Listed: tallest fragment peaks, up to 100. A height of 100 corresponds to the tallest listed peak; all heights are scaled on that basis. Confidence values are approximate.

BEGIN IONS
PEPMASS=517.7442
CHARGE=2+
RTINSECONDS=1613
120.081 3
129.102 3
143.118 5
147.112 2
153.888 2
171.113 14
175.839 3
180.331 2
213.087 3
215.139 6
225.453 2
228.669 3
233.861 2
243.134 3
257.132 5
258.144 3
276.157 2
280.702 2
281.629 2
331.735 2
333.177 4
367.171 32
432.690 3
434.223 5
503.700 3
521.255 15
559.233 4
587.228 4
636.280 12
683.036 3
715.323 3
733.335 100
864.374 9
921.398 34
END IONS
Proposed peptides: {"IGMPDSTGEK": 0.99}
Chemical formula: C42H71N11O17S | Calculated monoisotopic mass: 1033.4750 Da | Explained intensity: 84% | Measured neutral mass: 1033.474 Da | Residues the ladder does not order: none
Fragment annotation: 129.102 y1-H2O; 143.118 a2; 147.112 y1; 171.113 b2; 213.087 internal PD; 258.144 y2-H2O; 276.157 y2; 333.177 y3; 367.171 y7 2+; 432.690 y8 2+; 434.223 y4; 521.255 y5; 587.228 internal PDSTGE; 636.280 y6; 715.323 y7-H2O; 733.335 y7; 864.374 y8; 921.398 y9

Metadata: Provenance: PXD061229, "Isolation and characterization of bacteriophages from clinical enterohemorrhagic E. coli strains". Conditions of this sample: organism: Escherichia phage; strain: phi315; material: CsCl-purified phage particles; shiga toxin gene: absent. Digestion of the proteins employed trypsin. Setup: Orbitrap Fusion Lumos, HCD.